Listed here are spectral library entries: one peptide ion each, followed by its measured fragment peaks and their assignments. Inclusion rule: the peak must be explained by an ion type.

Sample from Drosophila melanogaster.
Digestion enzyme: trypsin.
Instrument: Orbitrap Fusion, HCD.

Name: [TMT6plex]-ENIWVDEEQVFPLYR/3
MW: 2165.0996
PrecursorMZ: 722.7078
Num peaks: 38
120.081 12 Imm-F
136.076 30 Imm-Y
159.092 45 Imm-W
175.119 20 y1
183.149 8 internal-PL-CO
211.144 8 internal-PL
215.102 9 internal-VD
217.082 10 internal-DE-CO
228.134 5 internal-NI
230.170 29 intact tag
240.098 10 internal-EQ-H2O
245.077 20 internal-DE
258.108 6 internal-EQ
321.155 8 y2-NH3
338.182 7 y2
359.213 10 b1
374.119 6 internal-DEE
451.265 5 y3
473.255 48 b2
531.292 15 y4-NH3
548.319 53 y4
558.345 38 a3
586.339 100 b3
678.358 6 y5-NH3
695.387 58 y5
744.424 13 a4
772.418 61 b4
794.456 29 y6
871.487 28 b5
905.493 13 y7-NH3
922.515 20 y7
986.514 31 b6
1051.556 8 y8
1052.559 9 y8 13C
1115.556 12 b7
1244.599 7 b8
1295.625 8 y10
1296.628 10 y10 13C
Chance of being right: 0.99